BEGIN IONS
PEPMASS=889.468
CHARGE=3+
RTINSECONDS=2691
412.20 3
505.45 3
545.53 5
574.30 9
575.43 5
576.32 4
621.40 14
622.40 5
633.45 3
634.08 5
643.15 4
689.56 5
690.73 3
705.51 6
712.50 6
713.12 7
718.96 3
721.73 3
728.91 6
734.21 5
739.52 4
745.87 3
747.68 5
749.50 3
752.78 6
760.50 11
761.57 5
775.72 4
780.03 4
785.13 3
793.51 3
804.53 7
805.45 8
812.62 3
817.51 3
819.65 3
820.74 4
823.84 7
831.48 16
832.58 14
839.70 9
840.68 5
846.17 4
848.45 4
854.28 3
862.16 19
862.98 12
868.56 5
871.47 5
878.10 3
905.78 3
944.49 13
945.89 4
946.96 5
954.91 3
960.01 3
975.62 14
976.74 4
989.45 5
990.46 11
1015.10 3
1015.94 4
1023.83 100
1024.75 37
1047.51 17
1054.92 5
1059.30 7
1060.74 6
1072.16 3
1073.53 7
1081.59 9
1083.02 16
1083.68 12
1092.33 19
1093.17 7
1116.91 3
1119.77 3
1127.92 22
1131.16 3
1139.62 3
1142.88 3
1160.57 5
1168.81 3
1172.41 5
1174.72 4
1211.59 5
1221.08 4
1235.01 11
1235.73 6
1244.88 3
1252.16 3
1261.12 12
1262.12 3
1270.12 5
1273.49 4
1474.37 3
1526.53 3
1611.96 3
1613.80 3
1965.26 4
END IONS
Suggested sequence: VVDVAHPGDVGLNQAIDLAADALSGVK and a sodium ion in place of a proton (+21.982 Da), position not fixed by the fragments
Confidence: fairly confident, 90%
Source protein: Eukaryotic peptide chain release factor subunit 1 (ERF1, Q9NAX8) | Precursor neutral mass: 2665.382 Da
Fragment assignments:
574.30 y6
621.40 b6
689.56 y7
690.73 y7 M+1
712.50 b14²⁺
760.50 y8
761.57 y8 M+1
804.53 b16²⁺
831.48 y9
862.16 b17²⁺
878.10 y18²⁺
944.49 y10
1023.83 y21²⁺
1047.51 b21²⁺
1083.02 b22²⁺ or y22-H2O²⁺
1092.33 y22²⁺
1127.92 y23²⁺
1235.01 y25²⁺
1261.12 b26²⁺

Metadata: organism=Trypanosoma brucei. Conditions of this sample: material: cell lysate; treatment: affinity pull-down with TbUMSBP2 bait; extract: high-salt eluate, SDS-PAGE gel band, tryptic digest. Digestion protease: trypsin. Fragmentation by CID; spectra measured on LTQ Orbitrap. MS2 resolution: low (0.5 m/z tolerance).